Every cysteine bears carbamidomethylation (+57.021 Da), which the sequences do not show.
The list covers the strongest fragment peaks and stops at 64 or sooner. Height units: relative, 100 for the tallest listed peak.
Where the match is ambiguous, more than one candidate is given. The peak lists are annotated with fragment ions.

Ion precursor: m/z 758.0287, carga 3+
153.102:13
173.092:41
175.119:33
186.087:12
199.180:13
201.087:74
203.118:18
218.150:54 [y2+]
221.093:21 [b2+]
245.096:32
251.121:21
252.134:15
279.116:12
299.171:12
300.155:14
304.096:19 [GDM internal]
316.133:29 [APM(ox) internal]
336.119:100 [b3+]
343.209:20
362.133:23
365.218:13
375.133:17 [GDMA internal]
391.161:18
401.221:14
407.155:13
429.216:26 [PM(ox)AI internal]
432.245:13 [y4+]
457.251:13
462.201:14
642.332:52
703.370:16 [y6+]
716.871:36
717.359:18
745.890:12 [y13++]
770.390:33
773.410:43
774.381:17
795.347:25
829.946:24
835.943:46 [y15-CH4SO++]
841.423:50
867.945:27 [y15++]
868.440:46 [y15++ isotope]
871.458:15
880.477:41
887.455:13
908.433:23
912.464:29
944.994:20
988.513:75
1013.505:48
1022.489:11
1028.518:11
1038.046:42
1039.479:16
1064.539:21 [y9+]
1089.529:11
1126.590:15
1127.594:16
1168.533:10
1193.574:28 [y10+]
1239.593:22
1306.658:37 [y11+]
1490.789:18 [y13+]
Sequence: YGDMAPM(ox)AIIEFVDRDVDAK
Chance of being right: 0.95
Modifications: oxidation on M7
Molecular formula: C99H154N24O33S2
Theoretical neutral mass: 2271.0552 Da
Error: +4.0 ppm
Share of listed intensity explained: 31%
Source protein: Large ribosomal subunit protein bL17 (rplQ, Q5LW31)
Protein's organism: Ruegeria pomeroyi
Residues the ladder does not order: Y1-G2, M4-A5, P6-M7, A8-I9, F12-D14, R15-D16, V17-D18, A19-K20

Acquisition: The study's record names Alteromonas macleodii and Ruegeria pomeroyi DSS-3. Sample conditions: strain: DSS-3; material: cells; medium: acetate. Digestion of the proteins employed trypsin. Measurements were performed with Orbitrap Fusion as the instrument.